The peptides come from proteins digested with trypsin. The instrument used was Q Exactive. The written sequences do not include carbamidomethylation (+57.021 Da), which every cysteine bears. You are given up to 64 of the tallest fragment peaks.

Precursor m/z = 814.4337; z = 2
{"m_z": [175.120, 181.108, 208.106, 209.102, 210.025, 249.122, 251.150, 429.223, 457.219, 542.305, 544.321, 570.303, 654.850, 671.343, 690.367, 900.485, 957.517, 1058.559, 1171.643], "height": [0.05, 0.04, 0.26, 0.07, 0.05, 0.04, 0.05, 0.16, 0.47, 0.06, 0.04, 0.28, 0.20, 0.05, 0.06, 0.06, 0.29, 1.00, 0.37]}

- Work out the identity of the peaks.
  175.12  y1
181.11  int. AH-CO
209.10  int. AH
249.12  b2
251.15  int. HI
429.22  a4
457.22  b4
542.31  a5
544.32  y5
570.30  b5
654.85  y13²⁺
671.34  b6
690.37  y14²⁺
900.49  y9
957.52  y10
1058.56  y11
1171.64  y12

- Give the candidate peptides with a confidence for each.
  TFAHITGGGLEANLAR
Estimated confidence: very high

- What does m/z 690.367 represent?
  Ion: y14²⁺. m/z: 690.367. Corresponds to the last 14 residues (AHITGGGLEANLAR), charge 2+.

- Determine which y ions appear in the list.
  y1, y5, y9, y10, y11, y12, y13 and y14.

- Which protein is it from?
  Phosphoribosylformylglycinamidine cyclo-ligase (purM, A0A9R0P7M2), residues 247 to 262.